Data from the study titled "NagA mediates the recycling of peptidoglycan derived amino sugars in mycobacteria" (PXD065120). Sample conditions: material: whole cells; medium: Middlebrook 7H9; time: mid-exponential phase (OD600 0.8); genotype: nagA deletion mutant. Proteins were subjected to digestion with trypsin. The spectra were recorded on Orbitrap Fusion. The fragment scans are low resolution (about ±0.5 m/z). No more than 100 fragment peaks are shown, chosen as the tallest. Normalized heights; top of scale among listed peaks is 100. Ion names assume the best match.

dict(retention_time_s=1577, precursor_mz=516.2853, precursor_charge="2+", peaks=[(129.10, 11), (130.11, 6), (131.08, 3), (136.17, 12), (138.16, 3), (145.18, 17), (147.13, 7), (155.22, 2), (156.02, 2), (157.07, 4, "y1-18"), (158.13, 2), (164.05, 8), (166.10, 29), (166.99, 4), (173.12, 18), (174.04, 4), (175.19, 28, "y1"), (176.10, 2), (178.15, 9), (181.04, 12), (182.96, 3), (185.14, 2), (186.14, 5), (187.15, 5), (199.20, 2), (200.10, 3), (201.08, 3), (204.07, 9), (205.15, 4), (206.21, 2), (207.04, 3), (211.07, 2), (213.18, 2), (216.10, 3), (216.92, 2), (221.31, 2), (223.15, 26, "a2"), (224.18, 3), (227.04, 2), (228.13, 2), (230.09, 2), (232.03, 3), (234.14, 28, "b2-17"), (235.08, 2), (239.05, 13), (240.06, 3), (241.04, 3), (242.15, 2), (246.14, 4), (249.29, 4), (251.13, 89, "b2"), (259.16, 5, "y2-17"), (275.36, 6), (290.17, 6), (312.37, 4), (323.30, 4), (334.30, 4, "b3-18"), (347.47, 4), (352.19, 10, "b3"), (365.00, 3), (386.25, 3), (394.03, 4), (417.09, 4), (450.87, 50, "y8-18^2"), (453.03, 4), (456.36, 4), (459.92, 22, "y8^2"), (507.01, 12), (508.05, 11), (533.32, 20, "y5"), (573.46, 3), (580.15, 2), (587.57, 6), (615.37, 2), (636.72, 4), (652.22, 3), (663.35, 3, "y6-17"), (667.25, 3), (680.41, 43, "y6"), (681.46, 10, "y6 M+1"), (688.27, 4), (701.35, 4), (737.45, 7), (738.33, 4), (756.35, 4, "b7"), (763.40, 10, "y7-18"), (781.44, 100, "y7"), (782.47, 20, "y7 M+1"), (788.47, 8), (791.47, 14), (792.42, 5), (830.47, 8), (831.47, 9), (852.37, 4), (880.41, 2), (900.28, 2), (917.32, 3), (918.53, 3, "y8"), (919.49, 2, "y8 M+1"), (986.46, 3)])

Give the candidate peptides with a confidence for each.
LHTFGTVTR (confident)

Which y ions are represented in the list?
y1, y5, y6, y7 and y8.

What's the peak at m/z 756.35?
m/z 756.35 corresponds to b7, i.e. the first 7 residues (LHTFGTV), charge 1+.

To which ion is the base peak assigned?
m/z 781.44: y7, the last 7 residues (TFGTVTR), charge 1+.

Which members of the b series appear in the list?
b2, b3 and b7.